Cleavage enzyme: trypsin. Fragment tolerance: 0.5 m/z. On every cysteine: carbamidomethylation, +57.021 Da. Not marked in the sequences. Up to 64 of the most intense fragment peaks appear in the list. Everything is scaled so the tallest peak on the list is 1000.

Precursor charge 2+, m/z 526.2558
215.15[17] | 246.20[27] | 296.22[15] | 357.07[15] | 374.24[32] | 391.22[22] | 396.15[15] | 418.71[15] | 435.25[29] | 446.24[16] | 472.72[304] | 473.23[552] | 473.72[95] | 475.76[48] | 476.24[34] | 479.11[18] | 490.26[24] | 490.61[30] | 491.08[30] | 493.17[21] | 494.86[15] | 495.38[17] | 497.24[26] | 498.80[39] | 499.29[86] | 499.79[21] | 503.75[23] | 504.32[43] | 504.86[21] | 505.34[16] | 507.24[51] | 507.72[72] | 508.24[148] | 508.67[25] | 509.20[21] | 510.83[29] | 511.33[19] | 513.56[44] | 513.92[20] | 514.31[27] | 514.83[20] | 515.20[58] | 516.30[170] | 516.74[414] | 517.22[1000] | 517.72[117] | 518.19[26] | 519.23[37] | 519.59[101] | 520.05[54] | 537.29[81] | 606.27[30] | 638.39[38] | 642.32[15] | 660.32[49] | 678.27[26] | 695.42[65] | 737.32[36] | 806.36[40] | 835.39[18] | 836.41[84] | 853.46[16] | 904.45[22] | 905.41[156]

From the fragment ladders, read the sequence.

Precursor (2+) at m/z 526.2558: neutral mass 1050.497 Da.

Take water plus a proton (19.018) as the start and read the y series from the C-terminus:
y2 246.20: +227.18 = perhaps A + R, or K/Q + V, or L/I + N (order unknown)
y3 374.24: +128.04 = K/Q
y4 537.29: +163.05 = Y
y5 638.39: +101.10 = T
y6 695.42: +57.03 = G
Last y -> MH+ (whole peptide): 356.08 = an unread stretch

b ions, from the N-terminus, starting at a proton (1.007):
b ion 515.20: +514.19 = an unread stretch
b ion 678.27: +163.07 = Y
b ion 806.36: +128.09 = K/Q
b ion 905.41: +99.05 = V
How far from the last b ion to MH+ minus water? 128.08 = K/Q

From these steps alone: {356.08}GTY(K/Q)V(K/Q).

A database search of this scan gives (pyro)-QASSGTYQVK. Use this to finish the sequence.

(pyro)-QASS weighs 356.133, for the gap of 356.08.
Calculated mass 1050.498 Da; observed 1050.497 Da.

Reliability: 0.99
Peak identities: 246.20 (y2) | 374.24 (y3) | 396.15 (b5-H2O) | 435.25 (y8^2) | 497.24 (b6-H2O) | 515.20 (b6) | 517.22 (precursor-H2O^2) | 519.23 (y4-H2O) | 537.29 (y4) | 638.39 (y5) | 660.32 (b7-H2O) | 678.27 (b7) | 695.42 (y6) | 806.36 (b8) | 905.41 (b9)